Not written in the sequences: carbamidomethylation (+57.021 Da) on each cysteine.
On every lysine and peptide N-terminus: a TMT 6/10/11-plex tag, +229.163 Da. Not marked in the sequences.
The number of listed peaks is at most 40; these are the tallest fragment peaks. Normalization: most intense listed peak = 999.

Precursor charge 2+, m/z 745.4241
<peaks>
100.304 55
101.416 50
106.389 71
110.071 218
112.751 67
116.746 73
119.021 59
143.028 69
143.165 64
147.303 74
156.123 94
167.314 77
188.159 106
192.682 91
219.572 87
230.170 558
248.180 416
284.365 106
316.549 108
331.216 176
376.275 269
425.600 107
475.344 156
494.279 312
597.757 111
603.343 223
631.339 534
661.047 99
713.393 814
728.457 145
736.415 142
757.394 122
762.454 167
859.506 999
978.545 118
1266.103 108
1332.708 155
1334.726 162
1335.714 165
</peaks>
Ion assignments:
mz,ion
110.071,imm(H)
230.170,intact tag
331.216,b1
376.275,y1
475.344,y2
494.279,b2
603.343,a3
631.339,b3
736.415,precursor-H2O++
762.454,y5
859.506,y6
Leading candidate: TYHPGETVK, 99%
Theoretical neutral mass: 1488.8342 Da | Error: -0.4 ppm | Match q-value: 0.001 | Source protein: C4a anaphylatoxin (A0ABI7YU38) | Taxon: Felis catus | Precursor neutral mass: 1488.834 Da

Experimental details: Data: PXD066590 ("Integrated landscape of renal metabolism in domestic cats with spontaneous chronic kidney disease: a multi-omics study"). The sample was sourced from Felis catus. Sample details: material: kidney cortex. The sample was digested using trypsin. Mass spectrometer: Orbitrap Fusion Lumos.